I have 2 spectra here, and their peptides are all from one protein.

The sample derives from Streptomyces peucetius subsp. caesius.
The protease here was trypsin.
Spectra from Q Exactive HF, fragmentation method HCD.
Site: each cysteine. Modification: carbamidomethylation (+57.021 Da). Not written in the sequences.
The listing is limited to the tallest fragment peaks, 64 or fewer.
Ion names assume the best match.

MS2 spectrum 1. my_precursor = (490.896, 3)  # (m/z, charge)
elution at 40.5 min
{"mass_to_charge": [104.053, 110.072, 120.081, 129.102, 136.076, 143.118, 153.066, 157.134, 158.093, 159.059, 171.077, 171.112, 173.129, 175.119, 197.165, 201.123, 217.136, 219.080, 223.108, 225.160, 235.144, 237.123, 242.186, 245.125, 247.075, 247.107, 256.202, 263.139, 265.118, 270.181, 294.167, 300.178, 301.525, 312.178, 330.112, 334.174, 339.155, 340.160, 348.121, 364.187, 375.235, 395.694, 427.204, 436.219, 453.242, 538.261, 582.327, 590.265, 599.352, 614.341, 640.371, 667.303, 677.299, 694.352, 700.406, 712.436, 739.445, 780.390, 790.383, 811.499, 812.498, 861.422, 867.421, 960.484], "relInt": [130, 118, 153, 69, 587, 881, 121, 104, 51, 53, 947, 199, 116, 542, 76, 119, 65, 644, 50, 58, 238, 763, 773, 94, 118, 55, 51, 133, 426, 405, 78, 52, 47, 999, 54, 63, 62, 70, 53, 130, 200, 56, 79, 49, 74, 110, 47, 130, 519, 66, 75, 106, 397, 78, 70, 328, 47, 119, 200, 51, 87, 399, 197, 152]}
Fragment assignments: immonium M = 104.053 | immonium H = 110.072 | immonium Y = 136.076 | y1-NH3 = 158.093 | y1 = 175.119 | a2 = 219.080 | b2 = 247.075 | y2-H2O = 294.167 | y2 = 312.178 | b3-H2O = 330.112 | int YVA = 334.174 | y5^2 = 339.155 | b3 = 348.121 | int TYV = 364.187 | y6^2 = 395.694 | y3 = 427.204 | y4 = 590.265 | y5 = 677.299 | y6 = 790.383 | y7 = 861.422 | y8 = 960.484
Peptide matches:
1. DMTYVALSYDHR, probability 0.99

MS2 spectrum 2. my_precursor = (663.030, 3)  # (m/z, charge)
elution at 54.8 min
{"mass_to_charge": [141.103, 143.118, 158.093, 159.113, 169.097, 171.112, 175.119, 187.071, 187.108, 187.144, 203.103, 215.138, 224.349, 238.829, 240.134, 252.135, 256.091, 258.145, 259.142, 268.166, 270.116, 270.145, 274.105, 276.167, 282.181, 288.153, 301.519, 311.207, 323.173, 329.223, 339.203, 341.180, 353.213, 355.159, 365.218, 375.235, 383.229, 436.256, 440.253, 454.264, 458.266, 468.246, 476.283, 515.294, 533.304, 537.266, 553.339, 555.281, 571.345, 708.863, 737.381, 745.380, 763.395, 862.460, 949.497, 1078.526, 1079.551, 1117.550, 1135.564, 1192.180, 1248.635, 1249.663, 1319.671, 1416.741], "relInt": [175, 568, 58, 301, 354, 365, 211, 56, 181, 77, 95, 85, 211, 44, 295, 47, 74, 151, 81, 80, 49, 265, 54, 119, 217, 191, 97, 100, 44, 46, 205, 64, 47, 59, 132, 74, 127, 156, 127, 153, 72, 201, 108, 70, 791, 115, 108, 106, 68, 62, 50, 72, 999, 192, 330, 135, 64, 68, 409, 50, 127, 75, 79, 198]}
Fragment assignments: int PA-CO = 141.103 | a2 = 143.118 | y1-NH3 = 158.093 | int VS-CO = 159.113 | int PA = 169.097 | b2 = 171.112 | y1 = 175.119 | int GE = 187.071 | int VS = 187.108 | int TL-CO = 187.144 | int TL = 215.138 | b3-H2O = 240.134 | int GES-H2O = 256.091 | b3 = 258.145 | y2-NH3 = 259.142 | int GES = 274.105 | y2 = 276.167 | int LPA = 282.181 | b4-H2O = 339.203 | y3 = 375.235 | int TLPA = 383.229 | b5-H2O = 440.253 | b5 = 458.266 | int PALGE = 468.246 | y4 = 476.283 | y5-H2O = 515.294 | y5 = 533.304 | b6-H2O = 553.339 | int PALGES = 555.281 | b6 = 571.345 | y14^2 = 708.863 | y7-H2O = 745.380 | y7 = 763.395 | y8 = 862.460 | y9 = 949.497 | y10 = 1078.526 | y11-H2O = 1117.550 | y11 = 1135.564 | y12 = 1248.635 | y13 = 1319.671 | y14 = 1416.741
Peptide matches:
1. AVSVTLPALGESVTEGTVTR, probability 0.99

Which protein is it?
Dihydrolipoamide acetyltransferase component of pyruvate dehydrogenase complex (sucB, A0ABY6I6W8).

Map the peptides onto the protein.
AVSVTLPALGESVTEGTVTR (2-21), DMTYVALSYDHR (567-578).

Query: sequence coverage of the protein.
32 of 607 residues covered (5%).